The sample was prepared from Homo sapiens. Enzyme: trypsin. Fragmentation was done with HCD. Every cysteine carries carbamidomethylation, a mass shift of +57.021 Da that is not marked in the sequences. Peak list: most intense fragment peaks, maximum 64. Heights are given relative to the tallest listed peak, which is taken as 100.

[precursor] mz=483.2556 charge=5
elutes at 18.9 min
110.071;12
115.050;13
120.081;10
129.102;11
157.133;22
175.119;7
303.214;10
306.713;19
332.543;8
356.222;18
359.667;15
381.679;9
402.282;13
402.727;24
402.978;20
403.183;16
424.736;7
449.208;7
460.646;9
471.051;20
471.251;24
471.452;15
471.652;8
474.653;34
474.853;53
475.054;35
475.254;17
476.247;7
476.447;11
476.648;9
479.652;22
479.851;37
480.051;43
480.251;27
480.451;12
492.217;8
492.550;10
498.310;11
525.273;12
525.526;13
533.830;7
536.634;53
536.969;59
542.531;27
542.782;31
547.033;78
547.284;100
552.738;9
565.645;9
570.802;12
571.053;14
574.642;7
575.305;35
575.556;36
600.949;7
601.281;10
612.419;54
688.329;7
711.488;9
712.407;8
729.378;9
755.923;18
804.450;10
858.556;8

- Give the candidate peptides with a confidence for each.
  (carb)-AISHEHSPSDLEAHFVPLVKR
P(correct): 99%

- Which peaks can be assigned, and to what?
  {"110.071": "immonium H", "115.050": "b1", "120.081": "immonium F", "175.119": "y1", "303.214": "y2", "306.713": "y5(2+)", "332.543": "y8(3+)", "356.222": "y9(3+)", "359.667": "b6(2+)", "402.282": "y3", "403.183": "b7(2+)", "479.652": "precursor-18(5+)", "479.851": "precursor-17(5+)", "480.051": "precursor-17(5+) iso1", "480.251": "precursor-17(5+) iso2", "480.451": "precursor-17(5+) iso3", "498.310": "y8(2+)", "533.830": "y9(2+)", "536.634": "y14(3+)", "536.969": "y14(3+) iso1", "552.738": "b10(2+)", "565.645": "y15(3+)", "600.949": "b16(3+)", "601.281": "b16(3+) iso1", "612.419": "y5", "711.488": "y6", "712.407": "y12(2+)", "755.923": "y13(2+)", "804.450": "y14(2+)", "858.556": "y7"}